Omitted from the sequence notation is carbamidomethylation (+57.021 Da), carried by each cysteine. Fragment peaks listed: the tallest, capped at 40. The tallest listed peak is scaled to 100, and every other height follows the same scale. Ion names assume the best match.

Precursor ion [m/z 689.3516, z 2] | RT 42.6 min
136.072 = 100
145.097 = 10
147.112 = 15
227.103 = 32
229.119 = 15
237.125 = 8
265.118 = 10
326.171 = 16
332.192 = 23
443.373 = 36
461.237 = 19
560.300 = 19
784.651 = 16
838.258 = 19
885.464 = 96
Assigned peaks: y1 = 147.112; y4 = 332.192; y5 = 461.237; y6 = 560.300; y9 = 885.464; b2 = 229.119; int(PE) = 227.103; int(YT-CO) = 237.125; int(YT) = 265.118; int(PEV) = 326.171
Shortlist: {"LDYTPEVVEGGAK": "99%"}
Elemental formula: C61H96N14O22 | Calculated mass: 1376.6824 Da | Intensity explained: 58% | Bond coverage: 6 of 12 | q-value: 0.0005 | From protein: BIG2 domain-containing protein (HMPREF9195_00010, A0AA87TFW0) | Measured neutral mass: 1376.689 Da

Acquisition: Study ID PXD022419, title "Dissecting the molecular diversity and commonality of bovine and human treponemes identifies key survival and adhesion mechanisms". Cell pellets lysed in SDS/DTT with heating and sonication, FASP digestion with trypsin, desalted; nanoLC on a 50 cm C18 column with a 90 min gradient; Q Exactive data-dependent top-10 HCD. Sample conditions: material: cell pellet. Protease used: trypsin. For these measurements the instrument was Q Exactive.